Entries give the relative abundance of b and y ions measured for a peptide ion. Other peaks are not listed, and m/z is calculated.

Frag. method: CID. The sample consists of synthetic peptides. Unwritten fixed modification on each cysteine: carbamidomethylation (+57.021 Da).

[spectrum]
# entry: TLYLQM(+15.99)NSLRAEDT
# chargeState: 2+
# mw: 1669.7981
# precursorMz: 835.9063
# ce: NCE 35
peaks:
m/z 235.092 intensidad 0.40 y2
m/z 364.135 intensidad 2.85 y3
m/z 378.202 intensidad 6.68 b3
m/z 435.172 intensidad 4.72 y4
m/z 453.220 intensidad 0.88 y8++
m/z 491.286 intensidad 9.55 b4
m/z 591.273 intensidad 17.82 y5
m/z 618.824 intensidad 17.04 b10++
m/z 619.345 intensidad 20.24 b5
m/z 647.309 intensidad 5.37 y11++
m/z 654.342 intensidad 26.17 b11++
m/z 704.357 intensidad 19.34 y6
m/z 718.864 intensidad 49.15 b12++
m/z 728.840 intensidad 16.71 y12++
m/z 766.380 intensidad 19.41 b6
m/z 776.377 intensidad 100.00 b13++
m/z 785.383 intensidad 11.96 y13++
m/z 791.389 intensidad 9.72 y7
m/z 880.423 intensidad 2.50 b7
m/z 905.432 intensidad 5.59 y8
m/z 967.455 intensidad 3.47 b8
m/z 1052.468 intensidad 11.30 y9
m/z 1080.539 intensidad 8.76 b9
m/z 1180.526 intensidad 9.37 y10
m/z 1236.641 intensidad 18.76 b10
m/z 1293.610 intensidad 6.65 y11
m/z 1307.678 intensidad 6.07 b11
m/z 1436.720 intensidad 4.05 b12
m/z 1456.674 intensidad 2.97 y12
m/z 1551.747 intensidad 0.33 b13

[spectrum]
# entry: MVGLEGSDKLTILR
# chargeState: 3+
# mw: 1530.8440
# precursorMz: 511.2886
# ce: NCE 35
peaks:
m/z 175.119 intensidad 0.14 y1
m/z 201.147 intensidad 0.12 y3++
m/z 231.116 intensidad 5.51 b2
m/z 251.671 intensidad 0.14 y4++
m/z 288.138 intensidad 0.96 b3
m/z 288.203 intensidad 0.96 y2
m/z 308.213 intensidad 0.32 y5++
m/z 372.261 intensidad 0.37 y6++
m/z 401.222 intensidad 1.30 b4
m/z 401.287 intensidad 1.30 y3
m/z 459.223 intensidad 0.31 b9++
m/z 473.290 intensidad 0.81 y8++
m/z 501.801 intensidad 2.61 y9++
m/z 502.335 intensidad 3.99 y4
m/z 515.766 intensidad 0.05 b10++
m/z 566.289 intensidad 3.00 b11++
m/z 566.322 intensidad 3.00 y10++
m/z 587.286 intensidad 1.25 b6
m/z 615.419 intensidad 0.65 y5
m/z 622.831 intensidad 1.19 b12++
m/z 622.864 intensidad 1.19 y11++
m/z 651.375 intensidad 100.00 y12++
m/z 674.318 intensidad 0.16 b7
m/z 679.373 intensidad 0.09 b13++
m/z 700.909 intensidad 9.08 y13++
m/z 743.514 intensidad 0.12 y6
m/z 789.345 intensidad 0.21 b8
m/z 858.541 intensidad 0.06 y7
m/z 917.440 intensidad 0.37 b9
m/z 945.573 intensidad 0.07 y8
m/z 1002.594 intensidad 0.03 y9
m/z 1030.524 intensidad 0.14 b10
m/z 1131.571 intensidad 0.05 b11
m/z 1131.637 intensidad 0.05 y10
m/z 1244.656 intensidad 0.03 b12
m/z 1244.721 intensidad 0.03 y11

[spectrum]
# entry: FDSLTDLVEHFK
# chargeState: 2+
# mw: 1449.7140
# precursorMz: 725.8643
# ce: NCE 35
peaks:
m/z 263.103 intensidad 9.52 b2
m/z 294.181 intensidad 11.00 y2
m/z 350.135 intensidad 16.82 b3
m/z 386.721 intensidad 0.62 y6++
m/z 431.240 intensidad 16.50 y3
m/z 444.235 intensidad 1.05 y7++
m/z 463.219 intensidad 2.01 b4
m/z 494.759 intensidad 8.06 y8++
m/z 551.301 intensidad 6.51 y9++
m/z 560.283 intensidad 43.43 y4
m/z 564.266 intensidad 3.81 b5
m/z 579.277 intensidad 1.65 b10++
m/z 594.817 intensidad 100.00 y10++
m/z 652.330 intensidad 15.83 y11++
m/z 659.351 intensidad 38.53 y5
m/z 679.293 intensidad 9.26 b6
m/z 772.435 intensidad 35.03 y6
m/z 792.377 intensidad 8.12 b7
m/z 887.462 intensidad 45.70 y7
m/z 891.446 intensidad 7.34 b8
m/z 988.510 intensidad 69.78 y8
m/z 1020.488 intensidad 3.09 b9
m/z 1101.594 intensidad 11.16 y9
m/z 1157.547 intensidad 13.92 b10
m/z 1188.626 intensidad 14.92 y10
m/z 1303.653 intensidad 0.79 y11
m/z 1304.616 intensidad 7.52 b11

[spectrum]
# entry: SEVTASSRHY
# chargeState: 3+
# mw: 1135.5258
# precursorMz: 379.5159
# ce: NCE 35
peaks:
m/z 182.081 intensidad 0.70 y1
m/z 217.082 intensidad 18.25 b2
m/z 238.124 intensidad 0.01 y3++
m/z 281.640 intensidad 0.10 y4++
m/z 316.150 intensidad 1.69 b3
m/z 319.140 intensidad 0.19 y2
m/z 325.156 intensidad 0.71 y5++
m/z 360.675 intensidad 3.00 y6++
m/z 411.199 intensidad 18.05 y7++
m/z 417.198 intensidad 0.22 b4
m/z 460.733 intensidad 100.00 y8++
m/z 475.241 intensidad 0.11 y3
m/z 478.233 intensidad 1.14 b9++
m/z 488.235 intensidad 0.29 b5
m/z 525.254 intensidad 3.91 y9++
m/z 562.273 intensidad 0.26 y4
m/z 575.267 intensidad 0.01 b6
m/z 649.305 intensidad 0.62 y5
m/z 720.342 intensidad 0.73 y6
m/z 818.400 intensidad 0.06 b8
m/z 821.390 intensidad 0.15 y7

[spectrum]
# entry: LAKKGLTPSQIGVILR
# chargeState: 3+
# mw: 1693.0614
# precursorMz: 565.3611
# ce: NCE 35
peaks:
m/z 157.115 intensidad 0.08 b3++
m/z 175.119 intensidad 4.51 y1
m/z 185.128 intensidad 6.93 b2
m/z 201.147 intensidad 0.31 y3++
m/z 221.163 intensidad 0.04 b4++
m/z 249.674 intensidad 0.13 b5++
m/z 250.681 intensidad 0.41 y4++
m/z 279.192 intensidad 0.53 y5++
m/z 288.203 intensidad 7.12 y2
m/z 306.216 intensidad 0.23 b6++
m/z 313.223 intensidad 9.77 b3
m/z 399.763 intensidad 3.08 y7++
m/z 401.287 intensidad 26.32 y3
m/z 405.266 intensidad 2.86 b8++
m/z 441.318 intensidad 3.12 b4
m/z 443.279 intensidad 1.03 y8++
m/z 448.782 intensidad 14.11 b9++
m/z 498.340 intensidad 6.30 b5
m/z 500.355 intensidad 27.47 y4
m/z 542.330 intensidad 9.12 y10++
m/z 557.377 intensidad 96.09 y5
m/z 569.353 intensidad 55.32 b11++
m/z 597.864 intensidad 13.94 b12++
m/z 598.872 intensidad 15.59 y11++
m/z 611.424 intensidad 15.82 b6
m/z 627.382 intensidad 1.55 y12++
m/z 647.398 intensidad 21.95 b13++
m/z 670.461 intensidad 100.00 y6
m/z 691.430 intensidad 14.83 y13++
m/z 703.940 intensidad 6.87 b14++
m/z 712.472 intensidad 57.37 b7
m/z 755.477 intensidad 33.47 y14++
m/z 760.482 intensidad 11.15 b15++
m/z 790.996 intensidad 11.05 y15++
m/z 798.520 intensidad 20.92 y7
m/z 809.524 intensidad 2.02 b8
m/z 885.552 intensidad 13.02 y8
m/z 896.556 intensidad 11.72 b9
m/z 982.604 intensidad 8.04 y9
m/z 1024.615 intensidad 11.27 b10
m/z 1083.652 intensidad 0.49 y10
m/z 1137.699 intensidad 0.38 b11
m/z 1194.720 intensidad 0.17 b12
m/z 1196.736 intensidad 0.12 y11
m/z 1253.758 intensidad 0.28 y12
m/z 1293.789 intensidad 0.04 b13

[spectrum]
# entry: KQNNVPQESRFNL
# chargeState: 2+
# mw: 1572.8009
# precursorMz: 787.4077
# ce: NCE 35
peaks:
m/z 246.145 intensidad 0.13 y2
m/z 257.161 intensidad 1.30 b2
m/z 341.188 intensidad 0.30 b6++
m/z 371.204 intensidad 1.48 b3
m/z 383.198 intensidad 0.05 y6++
m/z 393.213 intensidad 0.93 y3
m/z 405.217 intensidad 0.47 b7++
m/z 447.227 intensidad 0.05 y7++
m/z 485.247 intensidad 1.28 b4
m/z 495.754 intensidad 2.14 y8++
m/z 513.254 intensidad 0.11 b9++
m/z 545.288 intensidad 0.26 y9++
m/z 549.314 intensidad 6.93 y4
m/z 584.315 intensidad 19.56 b5
m/z 591.305 intensidad 4.11 b10++
m/z 602.309 intensidad 0.21 y10++
m/z 636.346 intensidad 21.17 y5
m/z 659.331 intensidad 0.22 y11++
m/z 664.839 intensidad 2.76 b11++
m/z 681.368 intensidad 1.07 b6
m/z 721.860 intensidad 17.32 b12++
m/z 723.360 intensidad 7.97 y12++
m/z 765.389 intensidad 5.25 y6
m/z 809.426 intensidad 1.46 b7
m/z 893.448 intensidad 3.09 y7
m/z 938.469 intensidad 9.80 b8
m/z 990.500 intensidad 100.00 y8
m/z 1025.501 intensidad 1.32 b9
m/z 1089.569 intensidad 10.19 y9
m/z 1181.602 intensidad 0.68 b10
m/z 1203.612 intensidad 6.63 y10
m/z 1317.655 intensidad 16.82 y11
m/z 1328.671 intensidad 0.54 b11
m/z 1442.714 intensidad 0.01 b12
m/z 1445.713 intensidad 4.20 y12

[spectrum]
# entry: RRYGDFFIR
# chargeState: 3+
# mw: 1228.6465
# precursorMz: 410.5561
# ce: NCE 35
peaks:
m/z 157.108 intensidad 1.99 b2++
m/z 175.119 intensidad 10.35 y1
m/z 218.139 intensidad 0.90 y3++
m/z 267.151 intensidad 1.80 b4++
m/z 288.203 intensidad 18.23 y2
m/z 291.674 intensidad 1.89 y4++
m/z 313.210 intensidad 1.03 b2
m/z 324.664 intensidad 100.00 b5++
m/z 349.187 intensidad 1.13 y5++
m/z 398.198 intensidad 9.89 b6++
m/z 435.271 intensidad 11.73 y3
m/z 459.229 intensidad 3.93 y7++
m/z 471.733 intensidad 21.66 b7++
m/z 476.273 intensidad 1.26 b3
m/z 528.275 intensidad 14.81 b8++
m/z 533.294 intensidad 1.63 b4
m/z 537.280 intensidad 6.76 y8++
m/z 582.340 intensidad 36.55 y4
m/z 648.321 intensidad 0.40 b5
m/z 697.367 intensidad 1.05 y5
m/z 754.388 intensidad 0.46 y6
m/z 795.390 intensidad 0.26 b6
m/z 917.452 intensidad 0.87 y7
m/z 942.458 intensidad 0.59 b7

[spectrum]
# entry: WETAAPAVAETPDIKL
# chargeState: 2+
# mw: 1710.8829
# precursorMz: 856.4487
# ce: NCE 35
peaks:
m/z 260.197 intensidad 2.26 y2
m/z 316.129 intensidad 4.17 b2
m/z 373.281 intensidad 4.90 y3
m/z 417.177 intensidad 3.91 b3
m/z 488.214 intensidad 2.19 b4
m/z 488.308 intensidad 2.19 y4
m/z 493.282 intensidad 0.37 y9++
m/z 559.251 intensidad 19.93 b5
m/z 577.327 intensidad 3.49 y11++
m/z 585.361 intensidad 18.86 y5
m/z 612.845 intensidad 2.01 y12++
m/z 648.364 intensidad 0.25 y13++
m/z 656.304 intensidad 0.87 b6
m/z 686.408 intensidad 10.00 y6
m/z 698.888 intensidad 2.47 y14++
m/z 727.341 intensidad 2.31 b7
m/z 763.409 intensidad 0.94 y15++
m/z 790.901 intensidad 2.73 b15++
m/z 815.451 intensidad 6.33 y7
m/z 826.409 intensidad 16.71 b8
m/z 886.488 intensidad 20.45 y8
m/z 897.446 intensidad 3.71 b9
m/z 985.556 intensidad 4.39 y9
m/z 1026.489 intensidad 5.84 b10
m/z 1056.594 intensidad 1.95 y10
m/z 1127.537 intensidad 12.57 b11
m/z 1153.646 intensidad 100.00 y11
m/z 1224.589 intensidad 14.29 b12
m/z 1224.683 intensidad 14.29 y12
m/z 1295.721 intensidad 6.01 y13
m/z 1339.616 intensidad 3.98 b13
m/z 1396.768 intensidad 12.38 y14
m/z 1452.701 intensidad 7.99 b14
m/z 1525.811 intensidad 0.28 y15

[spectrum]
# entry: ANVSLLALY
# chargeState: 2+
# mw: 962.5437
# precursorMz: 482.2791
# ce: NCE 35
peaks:
m/z 182.081 intensidad 43.38 y1
m/z 186.087 intensidad 1.99 b2
m/z 285.156 intensidad 2.36 b3
m/z 295.165 intensidad 47.44 y2
m/z 366.202 intensidad 54.49 y3
m/z 372.188 intensidad 3.02 b4
m/z 592.370 intensidad 4.43 y5
m/z 598.356 intensidad 100.00 b6
m/z 669.393 intensidad 15.36 b7
m/z 679.403 intensidad 5.80 y6
m/z 778.471 intensidad 5.41 y7
m/z 782.477 intensidad 58.89 b8

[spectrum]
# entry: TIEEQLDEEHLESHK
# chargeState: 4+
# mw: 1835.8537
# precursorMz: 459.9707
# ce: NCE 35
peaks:
m/z 147.113 intensidad 0.20 y1
m/z 167.420 intensidad 0.03 y4+++
m/z 186.106 intensidad 0.20 y3++
m/z 205.115 intensidad 0.03 y5+++
m/z 215.139 intensidad 6.22 b2
m/z 250.801 intensidad 0.09 y6+++
m/z 284.172 intensidad 0.33 y2
m/z 307.169 intensidad 0.23 y5++
m/z 336.830 intensidad 0.81 y8+++
m/z 344.182 intensidad 4.71 b3
m/z 371.204 intensidad 0.70 y3
m/z 375.172 intensidad 15.48 y9+++
m/z 375.698 intensidad 15.48 y6++
m/z 412.867 intensidad 15.72 y10+++
m/z 440.220 intensidad 7.47 y7++
m/z 455.553 intensidad 0.01 y11+++
m/z 473.224 intensidad 4.15 b4
m/z 498.567 intensidad 1.04 y12+++
m/z 500.246 intensidad 0.71 y4
m/z 504.741 intensidad 17.22 y8++
m/z 562.254 intensidad 100.00 y9++
m/z 601.283 intensidad 45.56 b5
m/z 612.773 intensidad 0.32 b10++
m/z 613.330 intensidad 0.83 y5
m/z 618.796 intensidad 50.34 y10++
m/z 669.315 intensidad 0.17 b11++
m/z 682.826 intensidad 0.69 y11++
m/z 714.367 intensidad 2.43 b6
m/z 733.836 intensidad 0.14 b12++
m/z 750.389 intensidad 0.18 y6
m/z 829.394 intensidad 0.33 b7
m/z 845.881 intensidad 0.01 b14++
m/z 879.432 intensidad 0.03 y7
m/z 958.436 intensidad 0.02 b8

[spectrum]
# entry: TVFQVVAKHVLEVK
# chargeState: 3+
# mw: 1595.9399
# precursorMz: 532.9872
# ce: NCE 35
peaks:
m/z 188.116 intensidad 0.10 y3++
m/z 201.123 intensidad 4.43 b2
m/z 246.181 intensidad 6.04 y2
m/z 294.192 intensidad 0.12 y5++
m/z 348.192 intensidad 0.34 b3
m/z 362.721 intensidad 1.37 y6++
m/z 375.224 intensidad 0.59 y3
m/z 426.769 intensidad 0.28 y7++
m/z 437.263 intensidad 0.08 b8++
m/z 462.287 intensidad 1.90 y8++
m/z 476.250 intensidad 1.01 b4
m/z 488.308 intensidad 1.69 y4
m/z 505.793 intensidad 2.50 b9++
m/z 511.821 intensidad 3.55 y9++
m/z 555.327 intensidad 1.66 b10++
m/z 561.356 intensidad 4.78 y10++
m/z 575.319 intensidad 0.63 b5
m/z 587.376 intensidad 1.45 y5
m/z 611.869 intensidad 1.05 b11++
m/z 625.385 intensidad 5.40 y11++
m/z 674.387 intensidad 0.97 b6
m/z 676.390 intensidad 22.80 b12++
m/z 698.919 intensidad 100.00 y12++
m/z 724.435 intensidad 1.70 y6
m/z 725.924 intensidad 3.16 b13++
m/z 745.424 intensidad 0.60 b7
m/z 748.453 intensidad 2.15 y13++
m/z 852.530 intensidad 0.34 y7
m/z 873.519 intensidad 0.03 b8
m/z 923.567 intensidad 0.18 y8
m/z 1010.578 intensidad 0.02 b9
m/z 1022.636 intensidad 0.43 y9
m/z 1109.647 intensidad 0.03 b10
m/z 1121.704 intensidad 0.21 y10